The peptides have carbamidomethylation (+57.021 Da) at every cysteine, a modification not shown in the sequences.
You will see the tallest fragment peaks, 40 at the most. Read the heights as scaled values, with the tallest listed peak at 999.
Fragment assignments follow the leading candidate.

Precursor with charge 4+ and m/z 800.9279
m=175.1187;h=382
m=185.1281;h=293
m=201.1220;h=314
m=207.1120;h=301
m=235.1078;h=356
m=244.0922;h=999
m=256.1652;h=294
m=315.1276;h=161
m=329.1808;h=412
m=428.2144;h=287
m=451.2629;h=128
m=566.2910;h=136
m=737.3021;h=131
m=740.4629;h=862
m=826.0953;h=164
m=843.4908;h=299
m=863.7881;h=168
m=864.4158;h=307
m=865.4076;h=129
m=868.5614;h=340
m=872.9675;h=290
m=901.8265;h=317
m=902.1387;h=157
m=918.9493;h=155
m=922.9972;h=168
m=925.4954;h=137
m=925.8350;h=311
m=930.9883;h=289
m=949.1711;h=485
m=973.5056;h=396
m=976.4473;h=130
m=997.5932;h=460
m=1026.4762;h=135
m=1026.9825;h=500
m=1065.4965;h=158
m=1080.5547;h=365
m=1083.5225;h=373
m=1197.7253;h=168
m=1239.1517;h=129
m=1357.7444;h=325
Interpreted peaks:
175.12  y1
185.13  IA internal
201.12  VT internal
244.09  b3
256.17  IAA internal
428.21  b5
740.46  y6
826.10  y22+++
863.79  y23+++
868.56  y7
923.00  y16++
973.51  y17++
997.59  y8
1080.55  y19++
1197.73  y10
1357.74  y11
Candidates:
- AGDIAALIGMKDVTTGDTLCSIEKPIILER: high
Modified residues: only the fixed ones
Molecular formula: C138H238N36O46S2
Error: -0.2 ppm
Bond coverage: 13 of 29
Measured neutral mass: 3199.682 Da
Residues the ladder does not order: A1-D3, I4-A5, A6-L7, G9-K11, D12-V13, T15-L19, S21-I22, P25-E29

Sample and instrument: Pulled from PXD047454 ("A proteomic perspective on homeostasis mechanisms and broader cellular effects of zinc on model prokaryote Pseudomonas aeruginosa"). Sample source (organism): Pseudomonas aeruginosa PAO1. Recorded for this sample: material: cells; medium: M9 minimal medium; time: 16 h (mid-log phase). Proteins were proteolysed with trypsin. Instrument = Q Exactive.